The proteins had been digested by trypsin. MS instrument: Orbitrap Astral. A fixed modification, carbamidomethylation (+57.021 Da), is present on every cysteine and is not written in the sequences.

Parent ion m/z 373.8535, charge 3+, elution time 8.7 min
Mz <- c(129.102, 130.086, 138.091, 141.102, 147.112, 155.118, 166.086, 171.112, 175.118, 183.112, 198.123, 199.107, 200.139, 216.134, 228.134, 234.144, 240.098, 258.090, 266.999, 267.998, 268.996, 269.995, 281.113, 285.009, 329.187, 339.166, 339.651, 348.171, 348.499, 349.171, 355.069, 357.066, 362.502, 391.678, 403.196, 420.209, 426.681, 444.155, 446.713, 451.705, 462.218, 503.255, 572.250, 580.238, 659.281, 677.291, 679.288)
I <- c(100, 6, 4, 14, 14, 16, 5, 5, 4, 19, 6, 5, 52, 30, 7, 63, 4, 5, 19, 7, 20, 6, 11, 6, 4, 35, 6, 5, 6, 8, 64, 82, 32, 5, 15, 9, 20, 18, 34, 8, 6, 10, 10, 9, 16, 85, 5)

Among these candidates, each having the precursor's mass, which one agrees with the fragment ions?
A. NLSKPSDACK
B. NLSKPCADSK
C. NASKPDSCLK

NLSKPCADSK, option B.

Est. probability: 99%
Fragment matches: 147.112 = y1, 234.144 = y2, 349.171 = y3, 420.209 = y4, 580.238 = y5, 677.291 = y6, 403.196 = y7++, 446.713 = y8++, 503.255 = y9++, 228.134 = b2, 129.102 = y1-H2O, 130.086 = y1-NH3, 216.134 = y2-H2O, 166.086 = y3-H2O++, 659.281 = y6-H2O, 200.139 = a2, 444.155 = internal PCAD